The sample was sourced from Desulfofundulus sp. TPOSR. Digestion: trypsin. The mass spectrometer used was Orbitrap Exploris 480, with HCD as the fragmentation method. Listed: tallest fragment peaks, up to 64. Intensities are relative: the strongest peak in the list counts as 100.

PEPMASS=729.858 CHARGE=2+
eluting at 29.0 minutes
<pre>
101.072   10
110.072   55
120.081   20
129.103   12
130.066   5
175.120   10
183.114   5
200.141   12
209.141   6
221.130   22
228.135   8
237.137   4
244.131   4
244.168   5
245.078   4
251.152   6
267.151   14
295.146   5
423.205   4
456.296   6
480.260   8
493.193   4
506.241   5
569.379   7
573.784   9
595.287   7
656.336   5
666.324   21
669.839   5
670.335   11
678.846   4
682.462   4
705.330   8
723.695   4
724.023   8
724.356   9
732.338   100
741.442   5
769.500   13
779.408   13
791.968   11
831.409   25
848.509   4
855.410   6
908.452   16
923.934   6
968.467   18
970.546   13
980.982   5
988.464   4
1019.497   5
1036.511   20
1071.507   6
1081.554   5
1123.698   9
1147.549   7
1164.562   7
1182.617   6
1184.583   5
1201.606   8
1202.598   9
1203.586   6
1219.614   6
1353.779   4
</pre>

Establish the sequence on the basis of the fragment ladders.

Precursor neutral mass is 1457.701 Da (m/z 729.858, charge state 2+).

Series: y; read from: C-terminus; start: water plus a proton (19.018):
y1 175.120: +156.102 = R
y ion 480.260: +305.140 = a stretch of undetermined residues
y ion 595.287: +115.027 = D
y ion 666.324: +71.037 = A
y ion 779.408: +113.084 = L/I
y ion 908.452: +129.044 = E
y ion 1036.511: +128.059 = Q
y ion 1164.562: +128.051 = Q
Spacing between the final y ion and MH+: 294.15 = maybe F + F

b series, N-terminal end first, starting from the mass of a proton (1.007):
b2 295.146: +294.139 = maybe F + F
b3 423.205: +128.059 = Q

These steps get as far as [294.139 Da]QQELAD[305.140 Da]R, leaving the gaps open. Read L as L or I.

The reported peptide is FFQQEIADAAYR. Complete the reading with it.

294.139 Da is FF, whose residues add up to 294.137.
305.140 Da is AAY, whose residues add up to 305.138.
The whole peptide comes to 1457.694 Da, against 1457.701 measured.

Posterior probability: 99%
Peak labels: 101.072 (Q immonium) | 120.081 (F immonium) | 175.120 (y1+) | 267.151 (a2+) | 295.146 (b2+) | 423.205 (b3+) | 480.260 (y4+) | 573.784 (y10-H2O++) | 595.287 (y5+) | 666.324 (y6+) | 779.408 (y7+) | 908.452 (y8+) | 1036.511 (y9+) | 1147.549 (y10-NH3+) | 1164.562 (y10+)